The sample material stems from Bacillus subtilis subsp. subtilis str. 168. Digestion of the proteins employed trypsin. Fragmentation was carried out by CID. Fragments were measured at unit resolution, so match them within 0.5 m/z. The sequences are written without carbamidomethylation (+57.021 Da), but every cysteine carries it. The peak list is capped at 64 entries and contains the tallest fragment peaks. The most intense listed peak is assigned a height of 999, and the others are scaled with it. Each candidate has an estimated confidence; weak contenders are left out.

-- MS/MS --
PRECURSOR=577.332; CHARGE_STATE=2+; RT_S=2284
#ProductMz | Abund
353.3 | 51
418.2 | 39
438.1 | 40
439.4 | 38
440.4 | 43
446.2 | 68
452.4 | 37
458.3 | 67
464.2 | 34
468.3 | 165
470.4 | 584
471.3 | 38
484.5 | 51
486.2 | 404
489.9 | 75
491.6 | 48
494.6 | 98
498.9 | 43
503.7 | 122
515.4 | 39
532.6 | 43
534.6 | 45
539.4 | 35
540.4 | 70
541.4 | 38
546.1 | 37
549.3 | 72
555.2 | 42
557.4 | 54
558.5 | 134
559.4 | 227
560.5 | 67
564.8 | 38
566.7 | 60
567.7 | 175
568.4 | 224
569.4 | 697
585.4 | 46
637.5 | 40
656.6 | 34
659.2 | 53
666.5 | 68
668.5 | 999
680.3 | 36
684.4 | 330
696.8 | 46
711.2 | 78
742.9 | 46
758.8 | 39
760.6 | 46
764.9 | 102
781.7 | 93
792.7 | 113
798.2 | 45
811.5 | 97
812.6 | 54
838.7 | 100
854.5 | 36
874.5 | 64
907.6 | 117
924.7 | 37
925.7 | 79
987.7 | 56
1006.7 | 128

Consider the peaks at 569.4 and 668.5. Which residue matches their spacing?
The spacing comes out at 99.1. That corresponds to valine (V), residue mass 99.1.

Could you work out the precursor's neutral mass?
The value is 1152.649 Da, the product of (m/z − 1.00728) and 2.

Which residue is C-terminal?
R, arginine.

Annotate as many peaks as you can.
470.4: y4 | 569.4: y5 +V | 668.5: y6 +V | 781.7: y7 +L | 838.7: y8 +G | 486.2: b5 | 585.4: b6 +V | 684.4: b7 +V | 452.4: y4-18 | 468.3: b5-18 | 666.5: b7-18 | 568.4: precursor-18^2+ | 471.3: y4 isotope

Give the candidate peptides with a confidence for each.
1. ADEGLVVPVVR [very strong]

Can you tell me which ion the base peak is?
The ion y6 gives the peak at m/z 668.5; it corresponds to the last 6 residues (VVPVVR), charge 1+.

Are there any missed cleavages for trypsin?
Zero missed sites.